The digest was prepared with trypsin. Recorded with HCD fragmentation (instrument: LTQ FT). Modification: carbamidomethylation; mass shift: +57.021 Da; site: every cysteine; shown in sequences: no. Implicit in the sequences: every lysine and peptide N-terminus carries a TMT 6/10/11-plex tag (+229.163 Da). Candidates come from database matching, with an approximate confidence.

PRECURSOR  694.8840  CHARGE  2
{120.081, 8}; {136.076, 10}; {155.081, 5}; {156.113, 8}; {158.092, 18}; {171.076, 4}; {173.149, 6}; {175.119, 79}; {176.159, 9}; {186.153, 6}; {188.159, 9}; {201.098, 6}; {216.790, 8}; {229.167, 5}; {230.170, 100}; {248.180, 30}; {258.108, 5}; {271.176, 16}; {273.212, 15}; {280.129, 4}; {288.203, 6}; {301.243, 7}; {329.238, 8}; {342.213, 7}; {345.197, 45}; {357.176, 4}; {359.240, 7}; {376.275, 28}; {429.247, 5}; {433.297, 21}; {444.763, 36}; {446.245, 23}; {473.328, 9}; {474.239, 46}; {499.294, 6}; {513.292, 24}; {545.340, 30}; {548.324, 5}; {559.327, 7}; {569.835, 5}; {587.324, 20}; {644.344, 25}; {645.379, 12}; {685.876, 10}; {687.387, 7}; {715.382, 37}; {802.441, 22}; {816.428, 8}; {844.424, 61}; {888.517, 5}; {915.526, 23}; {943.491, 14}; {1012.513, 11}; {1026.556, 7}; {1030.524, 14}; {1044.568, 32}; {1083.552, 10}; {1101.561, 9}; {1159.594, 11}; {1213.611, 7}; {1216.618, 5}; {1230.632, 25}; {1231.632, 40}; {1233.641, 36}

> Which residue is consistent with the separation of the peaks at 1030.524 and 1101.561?
Spacing 71.037 -> alanine (A), residue mass 71.037.

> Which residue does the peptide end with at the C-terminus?
Residue: arginine (R).

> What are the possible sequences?
DELGAEVSALR
Match confidence: 99%
Runners-up: none

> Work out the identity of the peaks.
y1-NH3 158.09
y1 175.12
tag ion 230.17
int(GAE) 258.11
y2-NH3 271.18
y2 288.20
y3-NH3 342.21
b1 345.20
int(GAEV) 357.18
y3 359.24
y4-NH3 429.25
a2 446.25
b2 474.24
y5 545.34
a3 559.33
b3 587.32
b4 644.34
parent-H2O²⁺ 685.88
a5 687.39
b5 715.38
y8 802.44
a6 816.43
b6 844.42
y9 915.53
b7 943.49
b8-H2O 1012.51
y10-H2O 1026.56
b8 1030.52
y10 1044.57
b9-H2O 1083.55
b9 1101.56

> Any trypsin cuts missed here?
None were missed.

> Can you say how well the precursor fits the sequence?
Computed m/z 694.8828, giving +1.8 ppm error.